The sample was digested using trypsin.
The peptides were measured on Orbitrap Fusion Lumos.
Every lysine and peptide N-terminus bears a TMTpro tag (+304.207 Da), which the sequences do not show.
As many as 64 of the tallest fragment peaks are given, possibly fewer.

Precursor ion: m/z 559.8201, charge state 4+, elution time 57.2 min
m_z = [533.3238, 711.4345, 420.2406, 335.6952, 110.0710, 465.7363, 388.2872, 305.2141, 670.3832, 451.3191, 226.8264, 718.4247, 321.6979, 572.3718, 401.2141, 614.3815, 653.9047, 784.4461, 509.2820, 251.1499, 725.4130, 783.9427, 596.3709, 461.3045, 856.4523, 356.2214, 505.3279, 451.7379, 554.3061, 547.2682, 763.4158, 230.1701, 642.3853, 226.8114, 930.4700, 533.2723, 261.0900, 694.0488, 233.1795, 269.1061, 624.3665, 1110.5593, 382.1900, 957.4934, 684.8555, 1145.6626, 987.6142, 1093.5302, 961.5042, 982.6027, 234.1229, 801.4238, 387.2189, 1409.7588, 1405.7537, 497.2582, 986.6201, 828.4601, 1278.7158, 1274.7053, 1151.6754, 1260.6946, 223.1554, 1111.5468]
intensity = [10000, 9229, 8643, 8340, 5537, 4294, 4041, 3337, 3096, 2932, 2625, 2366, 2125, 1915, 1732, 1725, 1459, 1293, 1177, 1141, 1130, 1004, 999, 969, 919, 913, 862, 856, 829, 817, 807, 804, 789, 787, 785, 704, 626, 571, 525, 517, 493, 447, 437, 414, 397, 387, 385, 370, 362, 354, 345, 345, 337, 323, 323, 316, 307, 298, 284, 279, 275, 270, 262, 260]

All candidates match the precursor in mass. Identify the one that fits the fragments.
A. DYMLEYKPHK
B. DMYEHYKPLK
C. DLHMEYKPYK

Choice C (DLHMEYKPYK). b and y ion matches: 2 for A, 2 for B and 20 for C.

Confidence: firm
What each peak is: b2+ at 533.32, y3+ at 711.43, b1+ at 420.24, b3++ at 335.70, imm(H) at 110.07, b5++ at 465.74, intact tag at 305.21, b3+ at 670.38, y1+ at 451.32, y6++ at 718.42, y4++ at 572.37, b4++ at 401.21, y2+ at 614.38, y5++ at 653.90, y7++ 13C at 784.45, b7+++ at 509.28, internal LH at 251.15, internal EYK at 725.41, y7++ at 783.94, y2-H2O+ at 596.37, internal MEYK at 856.45, y3++ at 356.22, a2+ at 505.33, b6++ at 547.27, b7++ at 763.42, a3+ at 642.39, b5+ at 930.47, internal ME at 261.09, internal HM at 269.11, internal LHM at 382.19, b6+ at 1093.53, b4+ at 801.42, internal LH-CO at 223.16